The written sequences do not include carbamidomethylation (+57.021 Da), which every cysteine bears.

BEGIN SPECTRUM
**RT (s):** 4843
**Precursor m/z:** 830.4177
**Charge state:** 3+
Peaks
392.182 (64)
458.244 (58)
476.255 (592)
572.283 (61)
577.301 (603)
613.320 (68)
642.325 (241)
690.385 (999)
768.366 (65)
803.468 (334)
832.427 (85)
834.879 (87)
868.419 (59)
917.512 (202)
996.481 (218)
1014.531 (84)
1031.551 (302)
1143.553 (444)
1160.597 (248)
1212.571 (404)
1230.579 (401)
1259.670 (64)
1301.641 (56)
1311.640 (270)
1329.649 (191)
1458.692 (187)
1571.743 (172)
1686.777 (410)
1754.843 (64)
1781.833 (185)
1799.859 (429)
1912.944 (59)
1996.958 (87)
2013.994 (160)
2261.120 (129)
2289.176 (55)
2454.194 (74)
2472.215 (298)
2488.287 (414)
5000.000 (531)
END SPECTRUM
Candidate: DIYLHPEQFSVENNLLTPTMK
Reliability: 99%
Mods: none
Formula: C112H173N27O35S
Error: +0.2 ppm
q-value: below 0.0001
Observed mass: 2488.231 Da
Stretches of unproven order: D1-I2, L4-H5, P6-E7, P18-K21
What each peak is:
* 476.255 = y4
* 577.301 = y5 +T
* 690.385 = y6 +L
* 803.468 = y7 +L
* 917.512 = y8 +N
* 1031.551 = y9 +N
* 1160.597 = y10 +E
* 1259.670 = y11 +V
* 2261.120 = y19
* 392.182 = b3 +DIY
* 642.325 = b5 +LH
* 868.419 = b7 +PE
* 996.481 = b8 +Q
* 1143.553 = b9 +F
* 572.283 = b9²⁺
* 1230.579 = b10 +S
* 1329.649 = b11 +V
* 1458.692 = b12 +E
* 1686.777 = b14 +NN
* 1799.859 = b15 +L
* 1912.944 = b16 +L
* 2013.994 = b17 +T
* 458.244 = y4-H2O
* 1014.531 = y9-NH3
* 1212.571 = b10-H2O
* 1311.640 = b11-H2O
* 834.879 = b14-H2O²⁺
* 1996.958 = b17-NH3

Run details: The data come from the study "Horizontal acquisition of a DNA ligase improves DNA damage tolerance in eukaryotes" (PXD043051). Species sampled: Adineta vaga. The sample: material: whole animal soluble protein extract. Proteolysis was carried out with trypsin. Mass spectrometer: timsTOF Pro.